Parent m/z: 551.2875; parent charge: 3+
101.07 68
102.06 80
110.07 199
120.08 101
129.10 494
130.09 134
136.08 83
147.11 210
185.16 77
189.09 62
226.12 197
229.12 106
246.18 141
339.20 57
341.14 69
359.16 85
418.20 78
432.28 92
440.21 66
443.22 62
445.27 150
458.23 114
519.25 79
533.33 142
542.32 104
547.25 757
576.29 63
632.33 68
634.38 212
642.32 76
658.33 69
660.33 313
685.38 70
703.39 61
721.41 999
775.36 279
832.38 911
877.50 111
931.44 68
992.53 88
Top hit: RSSSELN(+0.98)GVSTTSVVK
ID confidence: confident
PTMs: deamidation on N7; Mass error: -1.1 ppm; Matched intensity: 76%; Protein's organism: Homo sapiens; Neutral mass: 1650.841 Da
Matched peaks:
101.07 68 unknown
102.06 80 E immonium
110.07 199 unknown
120.08 101 unknown
129.10 494 y1-H2O
130.09 134 y1-NH3
136.08 83 unknown
147.11 210 y1
185.16 77 unknown
189.09 62 internal-ST
226.12 197 unknown
229.12 106 internal-LN(+0.98)
246.18 141 y2
339.20 57 unknown
341.14 69 unknown
359.16 85 internal-N(+0.98)GVS
418.20 78 b4
432.28 92 y4
440.21 66 unknown
443.22 62 unknown
445.27 150 unknown
458.23 114 unknown
519.25 79 a5
533.33 142 y5
542.32 104 unknown
547.25 757 b5
576.29 63 unknown
632.33 68 a6
634.38 212 y6
642.32 76 b6-H2O
658.33 69 unknown
660.33 313 b6
685.38 70 unknown
703.39 61 unknown
721.41 999 y7
775.36 279 b7
832.38 911 b8
877.50 111 y9
931.44 68 b9
992.53 88 unknown

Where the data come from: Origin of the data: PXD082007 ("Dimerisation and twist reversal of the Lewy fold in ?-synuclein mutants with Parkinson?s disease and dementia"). The specimen is from Homo sapiens. The protease here was trypsin. The technique used to fragment the peptides was HCD.